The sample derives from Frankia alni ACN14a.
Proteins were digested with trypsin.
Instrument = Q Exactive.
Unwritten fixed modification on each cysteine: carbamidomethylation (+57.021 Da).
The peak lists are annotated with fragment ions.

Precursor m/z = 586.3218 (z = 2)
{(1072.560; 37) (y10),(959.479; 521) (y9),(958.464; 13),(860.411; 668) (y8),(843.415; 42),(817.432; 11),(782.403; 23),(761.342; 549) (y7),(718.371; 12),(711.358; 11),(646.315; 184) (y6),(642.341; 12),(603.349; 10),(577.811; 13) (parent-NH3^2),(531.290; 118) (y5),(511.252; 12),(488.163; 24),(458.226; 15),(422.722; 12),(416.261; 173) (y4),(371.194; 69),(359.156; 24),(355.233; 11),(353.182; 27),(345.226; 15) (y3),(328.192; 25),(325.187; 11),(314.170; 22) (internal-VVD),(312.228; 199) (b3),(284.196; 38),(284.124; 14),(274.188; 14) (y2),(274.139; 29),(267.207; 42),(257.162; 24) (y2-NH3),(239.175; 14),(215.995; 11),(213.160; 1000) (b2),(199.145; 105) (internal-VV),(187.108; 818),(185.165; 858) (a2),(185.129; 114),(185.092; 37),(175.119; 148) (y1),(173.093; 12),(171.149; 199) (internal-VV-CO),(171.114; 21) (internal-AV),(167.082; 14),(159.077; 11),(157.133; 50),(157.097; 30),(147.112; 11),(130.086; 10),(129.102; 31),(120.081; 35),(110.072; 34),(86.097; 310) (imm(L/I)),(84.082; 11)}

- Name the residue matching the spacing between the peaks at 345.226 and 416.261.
  The match is alanine (A): gap 71.035, residue mass 71.037.

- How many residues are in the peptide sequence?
  The peptide has 11 residues.

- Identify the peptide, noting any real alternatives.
  VLVVDDDAAVR
Estimated probability: 0.99
Another precursor seems to contribute: LAVATADASPSPA, 2+, precursor 585.80. Ions: 185.129 (b2); 187.108 (y2); 274.139 (y3); 284.196 (b3); 355.233 (b4); 371.194 (y4); 458.226 (y5); 642.341 (b7)